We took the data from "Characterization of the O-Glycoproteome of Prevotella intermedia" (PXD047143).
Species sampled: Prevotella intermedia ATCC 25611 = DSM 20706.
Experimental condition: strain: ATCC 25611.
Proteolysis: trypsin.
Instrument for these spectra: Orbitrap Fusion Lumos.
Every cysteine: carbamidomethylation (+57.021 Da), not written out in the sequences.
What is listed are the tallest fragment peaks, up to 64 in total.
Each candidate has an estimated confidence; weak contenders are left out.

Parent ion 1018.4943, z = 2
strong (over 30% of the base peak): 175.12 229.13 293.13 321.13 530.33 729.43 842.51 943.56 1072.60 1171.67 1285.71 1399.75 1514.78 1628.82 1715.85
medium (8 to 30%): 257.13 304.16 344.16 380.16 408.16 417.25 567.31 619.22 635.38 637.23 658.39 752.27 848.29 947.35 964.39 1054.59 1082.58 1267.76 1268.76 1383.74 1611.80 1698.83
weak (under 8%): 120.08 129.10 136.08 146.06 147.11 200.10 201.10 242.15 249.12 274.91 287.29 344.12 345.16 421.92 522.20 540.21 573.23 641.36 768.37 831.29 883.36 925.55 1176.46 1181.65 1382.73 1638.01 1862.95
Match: (ac)-MFSNDNNVETLAQLIER
Confidence: about even
Other possibilities: (ac)-MFSNDNNVETLAQIIER (about even)
Observed mass: 2034.974 Da
Annotated peaks under the best match: 120.08 [imm. F]; 146.06 [a1]; 175.12 [y1]; 200.10 [internal AQ]; 242.15 [internal QL]; 293.13 [a2]; 304.16 [y2]; 321.13 [b2]; 344.12 [internal NDN]; 380.16 [a3]; 408.16 [b3]; 417.25 [y3]; 522.20 [b4]; 530.33 [y4]; 619.22 [b5-18]; 637.23 [b5]; 641.36 [y5-17]; 658.39 [y5]; 729.43 [y6]; 842.51 [y7]; 848.29 [b7-17]; 925.55 [y8-18]; 943.56 [y8]; 947.35 [b8-17]; 964.39 [b8]; 1054.59 [y9-18]; 1072.60 [y9]; 1171.67 [y10]; 1176.46 [b10-18]; 1285.71 [y11]; 1382.73 [y12-17]; 1383.74 [y12-17 isotope]; 1399.75 [y12]; 1514.78 [y13]; 1611.80 [y14-17]; 1628.82 [y14]; 1698.83 [y15-17]; 1715.85 [y15]